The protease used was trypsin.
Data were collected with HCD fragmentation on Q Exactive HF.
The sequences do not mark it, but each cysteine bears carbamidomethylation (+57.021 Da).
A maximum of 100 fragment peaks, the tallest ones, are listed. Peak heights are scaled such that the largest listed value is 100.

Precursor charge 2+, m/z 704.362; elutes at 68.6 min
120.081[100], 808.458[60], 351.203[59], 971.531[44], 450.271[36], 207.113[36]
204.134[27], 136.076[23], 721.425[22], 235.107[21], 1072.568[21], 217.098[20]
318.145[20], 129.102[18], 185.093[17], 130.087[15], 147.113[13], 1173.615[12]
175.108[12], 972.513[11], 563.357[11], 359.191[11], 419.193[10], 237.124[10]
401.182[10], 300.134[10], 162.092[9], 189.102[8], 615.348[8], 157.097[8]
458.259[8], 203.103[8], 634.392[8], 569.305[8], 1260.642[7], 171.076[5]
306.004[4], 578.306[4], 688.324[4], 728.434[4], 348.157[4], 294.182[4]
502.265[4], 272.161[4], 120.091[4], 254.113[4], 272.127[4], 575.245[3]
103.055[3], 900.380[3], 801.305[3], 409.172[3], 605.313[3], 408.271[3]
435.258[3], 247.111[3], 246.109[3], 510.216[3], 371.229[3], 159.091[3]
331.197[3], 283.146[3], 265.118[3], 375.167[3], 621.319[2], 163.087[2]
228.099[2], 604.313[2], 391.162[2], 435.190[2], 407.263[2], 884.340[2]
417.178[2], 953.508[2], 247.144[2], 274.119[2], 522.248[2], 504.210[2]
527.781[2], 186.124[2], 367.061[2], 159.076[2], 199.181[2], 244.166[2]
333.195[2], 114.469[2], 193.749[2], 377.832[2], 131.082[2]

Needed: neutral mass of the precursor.
Take the m/z, subtract 1.00728, multiply what remains by 2, and you get 1406.709 Da.

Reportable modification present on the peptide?
No modifications to list.

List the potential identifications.
FSTTYSSAIVFGK 0.99

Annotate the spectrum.
120.08 -> imm. F, 129.10 -> y1-H2O, 130.09 -> y1-NH3, 131.08 -> int SA-CO, 136.08 -> imm. Y, 147.11 -> y1, 159.08 -> int SA, 175.11 -> int TT-CO, 185.09 -> int TT-H2O, 186.12 -> y2-H2O, 203.10 -> int TT, 204.13 -> y2, 207.11 -> a2, 217.10 -> b2-H2O, 228.10 -> int SSA-H2O, 235.11 -> b2, 237.12 -> int TY-CO, 246.11 -> int SSA, 247.14 -> int VF, 265.12 -> int TY, 272.16 -> int SAI, 318.15 -> b3-H2O, 333.20 -> y3-H2O, 351.20 -> y3, 359.19 -> int SSAI, 371.23 -> int SAIV, 409.17 -> int YSSA, 419.19 -> b4-H2O, 450.27 -> y4, 527.78 -> y10-H2O++, 563.36 -> y5, 578.31 -> y11-H2O++, 634.39 -> y6, 721.43 -> y7, 808.46 -> y8, 953.51 -> y9-H2O, 1072.57 -> y10, 1173.62 -> y11, 1260.64 -> y12

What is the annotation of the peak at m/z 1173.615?
mz=1173.615; ion=y11; description=the last 11 residues (TTYSSAIVFGK), charge 1+